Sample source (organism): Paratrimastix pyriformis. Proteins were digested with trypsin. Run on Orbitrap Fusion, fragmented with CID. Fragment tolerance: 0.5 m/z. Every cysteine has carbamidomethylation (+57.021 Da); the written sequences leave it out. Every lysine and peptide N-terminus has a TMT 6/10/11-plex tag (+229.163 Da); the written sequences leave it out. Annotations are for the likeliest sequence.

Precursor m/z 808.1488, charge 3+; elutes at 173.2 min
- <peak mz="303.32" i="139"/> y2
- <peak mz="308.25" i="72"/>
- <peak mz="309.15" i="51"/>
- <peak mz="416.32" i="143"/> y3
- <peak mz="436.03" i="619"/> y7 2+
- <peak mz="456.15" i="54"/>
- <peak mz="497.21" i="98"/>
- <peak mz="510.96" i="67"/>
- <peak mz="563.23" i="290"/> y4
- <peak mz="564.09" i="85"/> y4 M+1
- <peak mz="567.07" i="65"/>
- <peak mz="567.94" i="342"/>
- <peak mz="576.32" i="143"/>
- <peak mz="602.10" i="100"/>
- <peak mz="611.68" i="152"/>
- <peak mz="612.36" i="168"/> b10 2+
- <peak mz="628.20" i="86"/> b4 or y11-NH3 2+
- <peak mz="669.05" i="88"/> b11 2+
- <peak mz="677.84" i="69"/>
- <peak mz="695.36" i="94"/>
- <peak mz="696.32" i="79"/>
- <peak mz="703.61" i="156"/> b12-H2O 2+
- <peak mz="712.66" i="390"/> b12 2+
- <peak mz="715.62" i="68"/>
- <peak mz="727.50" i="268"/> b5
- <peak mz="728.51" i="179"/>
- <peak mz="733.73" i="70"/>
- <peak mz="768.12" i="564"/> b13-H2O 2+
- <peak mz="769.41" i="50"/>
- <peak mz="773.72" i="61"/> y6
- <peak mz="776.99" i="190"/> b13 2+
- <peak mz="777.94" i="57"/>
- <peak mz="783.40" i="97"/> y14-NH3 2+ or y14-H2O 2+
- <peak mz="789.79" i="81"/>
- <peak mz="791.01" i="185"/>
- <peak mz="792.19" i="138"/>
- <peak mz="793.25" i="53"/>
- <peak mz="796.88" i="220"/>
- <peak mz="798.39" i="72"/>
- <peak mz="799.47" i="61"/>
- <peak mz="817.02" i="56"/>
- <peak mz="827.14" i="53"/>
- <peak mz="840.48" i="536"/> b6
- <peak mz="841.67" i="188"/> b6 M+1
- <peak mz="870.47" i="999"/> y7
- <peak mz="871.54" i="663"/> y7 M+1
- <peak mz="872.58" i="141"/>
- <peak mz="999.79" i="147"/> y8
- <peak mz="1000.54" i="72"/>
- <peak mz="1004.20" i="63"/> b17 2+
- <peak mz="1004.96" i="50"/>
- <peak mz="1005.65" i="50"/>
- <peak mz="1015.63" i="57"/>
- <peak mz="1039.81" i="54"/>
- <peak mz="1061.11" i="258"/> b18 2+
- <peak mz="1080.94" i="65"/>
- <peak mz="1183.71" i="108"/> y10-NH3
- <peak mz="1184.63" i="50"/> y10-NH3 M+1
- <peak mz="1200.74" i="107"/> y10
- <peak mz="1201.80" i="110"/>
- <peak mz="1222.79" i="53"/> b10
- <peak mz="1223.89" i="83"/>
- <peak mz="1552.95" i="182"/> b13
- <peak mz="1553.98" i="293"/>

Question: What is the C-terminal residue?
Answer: R, arginine.

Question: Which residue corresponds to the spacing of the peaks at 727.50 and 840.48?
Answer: Subtraction gives 112.98, which matches the residue mass of leucine or isoleucine (L/I) (113.08).

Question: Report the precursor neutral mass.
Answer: 2421.425 Da, found by subtracting 1.00728 from the m/z and multiplying the difference by 3.

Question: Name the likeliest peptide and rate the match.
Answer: LLTAVLPTLANSEPPLFIQR, probability 99%

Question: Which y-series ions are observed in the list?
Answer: y2, y3, y4, y6, y7, y8 and y10.

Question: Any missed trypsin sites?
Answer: None were missed.